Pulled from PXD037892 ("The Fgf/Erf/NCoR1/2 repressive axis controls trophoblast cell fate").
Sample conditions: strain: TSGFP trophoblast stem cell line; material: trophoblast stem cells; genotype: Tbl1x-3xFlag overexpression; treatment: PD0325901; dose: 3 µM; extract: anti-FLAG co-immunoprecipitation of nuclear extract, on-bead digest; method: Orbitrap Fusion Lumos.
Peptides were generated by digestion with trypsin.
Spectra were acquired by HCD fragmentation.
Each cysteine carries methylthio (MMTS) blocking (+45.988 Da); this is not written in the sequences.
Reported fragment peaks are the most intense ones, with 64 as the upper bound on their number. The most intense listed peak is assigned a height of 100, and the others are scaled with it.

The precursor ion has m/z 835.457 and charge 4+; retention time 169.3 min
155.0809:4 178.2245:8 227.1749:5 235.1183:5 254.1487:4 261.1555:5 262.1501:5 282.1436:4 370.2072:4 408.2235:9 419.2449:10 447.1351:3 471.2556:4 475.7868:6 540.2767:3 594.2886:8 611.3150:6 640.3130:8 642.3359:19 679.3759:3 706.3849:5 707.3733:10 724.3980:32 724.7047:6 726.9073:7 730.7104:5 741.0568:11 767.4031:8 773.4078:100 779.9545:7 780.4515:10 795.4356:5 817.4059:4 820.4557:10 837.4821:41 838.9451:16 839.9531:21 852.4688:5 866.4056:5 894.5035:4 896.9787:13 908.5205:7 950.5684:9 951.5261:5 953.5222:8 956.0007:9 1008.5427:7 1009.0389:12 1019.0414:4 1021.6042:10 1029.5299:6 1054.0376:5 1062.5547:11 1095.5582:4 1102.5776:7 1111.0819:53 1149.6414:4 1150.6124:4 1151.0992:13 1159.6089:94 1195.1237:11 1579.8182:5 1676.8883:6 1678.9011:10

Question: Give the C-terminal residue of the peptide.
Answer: Lysine [K].

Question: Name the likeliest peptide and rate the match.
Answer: {"GPVTNAAIILAPPSMLNPEFRPSLPLPHFNK": "very strong, 99%"}

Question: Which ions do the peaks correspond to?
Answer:
mz,ion
773.4078,y20^3
1159.6089,y20^2
1111.0819,y19^2
837.4821,b9
724.3980,b8
839.9531,y14^2
642.3359,y5
1151.0992,y20-17^2
896.9787,y15^2
741.0568,y19^3
1062.5547,y18^2
1195.1237,y21^2
1021.6042,b11
707.3733,b8-17
1678.9011,y14
820.4557,b9-17
408.2235,y3
950.5684,b10
594.2886,b7-17
953.5222,y16^2
640.3130,internal PPSMLN
726.9073,y12^2
1102.5776,y19-17^2
611.3150,b7
852.4688,y7
261.1555,y2
227.1749,internal II
1054.0376,y18-17^2
235.1183,internal PH
706.3849,b8-18
1149.6414,y10
1019.0414,y17^2
254.1487,b3
155.0809,b2
1150.6124,y20-18^2
370.2072,internal NAAI
282.1436,internal PPS
540.2767,b6